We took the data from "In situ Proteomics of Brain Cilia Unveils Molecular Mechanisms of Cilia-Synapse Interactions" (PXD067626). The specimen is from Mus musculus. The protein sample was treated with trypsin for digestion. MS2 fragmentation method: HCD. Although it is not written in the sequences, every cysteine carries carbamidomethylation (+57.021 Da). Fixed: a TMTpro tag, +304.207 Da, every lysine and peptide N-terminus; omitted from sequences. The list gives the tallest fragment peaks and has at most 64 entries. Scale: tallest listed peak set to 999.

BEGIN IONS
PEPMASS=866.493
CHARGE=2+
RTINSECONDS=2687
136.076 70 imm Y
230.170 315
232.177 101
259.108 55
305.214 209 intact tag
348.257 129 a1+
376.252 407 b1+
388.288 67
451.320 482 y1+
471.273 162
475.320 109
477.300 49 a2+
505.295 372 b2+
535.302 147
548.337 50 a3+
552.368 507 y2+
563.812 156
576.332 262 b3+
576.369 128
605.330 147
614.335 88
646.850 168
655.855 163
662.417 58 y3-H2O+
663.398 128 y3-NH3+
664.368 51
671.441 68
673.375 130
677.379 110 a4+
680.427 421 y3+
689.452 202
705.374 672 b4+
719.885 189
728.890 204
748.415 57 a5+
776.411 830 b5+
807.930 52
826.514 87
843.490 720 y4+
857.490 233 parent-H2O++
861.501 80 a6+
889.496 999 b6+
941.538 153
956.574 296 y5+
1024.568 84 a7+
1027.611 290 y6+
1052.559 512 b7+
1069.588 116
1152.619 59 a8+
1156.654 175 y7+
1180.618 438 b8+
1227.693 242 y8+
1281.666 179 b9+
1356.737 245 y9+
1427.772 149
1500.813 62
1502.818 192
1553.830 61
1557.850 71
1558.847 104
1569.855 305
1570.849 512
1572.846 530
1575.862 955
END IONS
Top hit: AEAEALYQTK
Probability correct: 0.99
Alternatives: n/a
Mods: only the fixed ones; Chemical formula: C65[13C]14H128N14[15N]4O24; Theoretical neutral mass: 1730.9700 Da; Intensity explained: 61%; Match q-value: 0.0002; Order not fixed by the main ion series: none